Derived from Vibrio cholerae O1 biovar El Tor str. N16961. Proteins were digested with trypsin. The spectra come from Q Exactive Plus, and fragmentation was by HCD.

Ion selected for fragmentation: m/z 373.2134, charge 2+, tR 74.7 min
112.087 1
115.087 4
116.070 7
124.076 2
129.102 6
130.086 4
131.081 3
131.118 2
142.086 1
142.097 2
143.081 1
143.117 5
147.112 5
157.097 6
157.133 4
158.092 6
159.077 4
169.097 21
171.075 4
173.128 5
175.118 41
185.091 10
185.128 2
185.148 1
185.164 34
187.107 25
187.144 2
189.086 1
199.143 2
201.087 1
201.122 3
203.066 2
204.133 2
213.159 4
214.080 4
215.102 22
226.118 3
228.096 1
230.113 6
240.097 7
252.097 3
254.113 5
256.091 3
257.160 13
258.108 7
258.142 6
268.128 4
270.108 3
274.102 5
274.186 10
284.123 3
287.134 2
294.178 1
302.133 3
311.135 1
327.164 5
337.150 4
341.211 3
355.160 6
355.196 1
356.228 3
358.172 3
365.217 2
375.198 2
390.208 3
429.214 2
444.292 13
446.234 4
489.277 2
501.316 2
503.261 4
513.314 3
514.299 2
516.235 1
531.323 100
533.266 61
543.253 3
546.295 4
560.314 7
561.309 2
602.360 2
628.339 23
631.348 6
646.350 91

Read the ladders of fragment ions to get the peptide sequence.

In neutral form, the 2+ precursor at m/z 373.2134 has a mass of 744.412 Da.

Stepping through the y ions from the C-terminus, beginning from water plus a proton (19.018):
y1 175.118: +156.100 = R
y2 274.186: +99.068 = V
y4 444.292: +170.106 = a gap that fits A + V, or G + L/I (order open)
y5 531.323: +87.031 = S
y6 646.350: +115.027 = D
MH+ - last y ion: 99.07 = V

b ladder, read from the N-terminal end, beginning with a proton (1.007):
b2 215.102: +214.095 = a gap that fits D + V (order open)
b3 302.133: +87.031 = S

That gives VDS[170.106]VR; these steps do not settle the rest.

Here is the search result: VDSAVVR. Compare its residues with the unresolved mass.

- AV: calculated 170.106, observed 170.106
Peptide mass: 744.413 Da (calculated).

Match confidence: firm, 99%
Assignments: 112.087 Imm-R-NH3, 131.081 internal-SA-CO, 158.092 y1-NH3, 159.077 internal-SA, 175.118 y1, 187.107 a2, 199.143 internal-VV, 203.066 internal-DS, 215.102 b2, 256.091 internal-DSA-H2O, 257.160 y2-NH3, 258.142 internal-SAV, 274.102 internal-DSA, 274.186 y2, 284.123 b3-H2O, 302.133 b3, 355.160 b4-H2O, 356.228 y3-NH3, 444.292 y4, 513.314 y5-H2O, 514.299 y5-NH3, 531.323 y5, 628.339 y6-H2O, 646.350 y6